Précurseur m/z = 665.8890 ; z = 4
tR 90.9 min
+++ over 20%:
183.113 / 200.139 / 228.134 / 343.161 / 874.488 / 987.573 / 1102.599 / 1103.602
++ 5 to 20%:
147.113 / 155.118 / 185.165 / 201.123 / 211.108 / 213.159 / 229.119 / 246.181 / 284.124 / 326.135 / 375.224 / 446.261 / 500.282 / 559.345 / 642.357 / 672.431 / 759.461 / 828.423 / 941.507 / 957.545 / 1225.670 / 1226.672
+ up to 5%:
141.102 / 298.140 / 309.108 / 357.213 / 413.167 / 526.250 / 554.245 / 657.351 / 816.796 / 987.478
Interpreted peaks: y4 500.282, y6 +AA 642.357, y8 +AD 828.423, y9 +L 941.507, y18++ 957.545, y23+++ 816.796, b2 +VL 213.159, y21-H2O++ 1102.599, a2 185.165
Top candidate: VLLIGHNPGLQTLLLHLADAAPVER
Est. probability: 0.90
Modified residues: none
Formula: C121H202N34O33
Calculated mass: 2659.5174 Da
Precursor mass error: +3.6 ppm
Explained intensity: 18%
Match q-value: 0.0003
Taxon: Candidatus Thiodictyon
Stretches of unproven order: V1-L2, L3-N7, P8-H16, A18-D19, P22-R25
Probable co-eluting peptide: NLDLDSIIAEVK [z=2] - y1 147.113, b2 228.134, y2 246.181, b3 343.161, y3 375.224, y4 446.261, y5 559.345, y6 672.431, y7 759.461, y8 874.488, y9 987.573

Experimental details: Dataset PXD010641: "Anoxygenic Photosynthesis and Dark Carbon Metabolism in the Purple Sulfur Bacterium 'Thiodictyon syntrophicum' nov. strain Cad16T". The biological source of the sample is Candidatus Thiodictyon syntrophicum str. Cad16. Experimental condition: strain: Cad16T; genome: GCA_002813775.1; material: cells from in situ dialysis bag culture; medium: autotrophic Pfennig's medium II; setting: Lake Cadagno chemocline, in situ. Enzymatic digestion was performed using trypsin. Fragmentation: HCD; instrument: Q Exactive.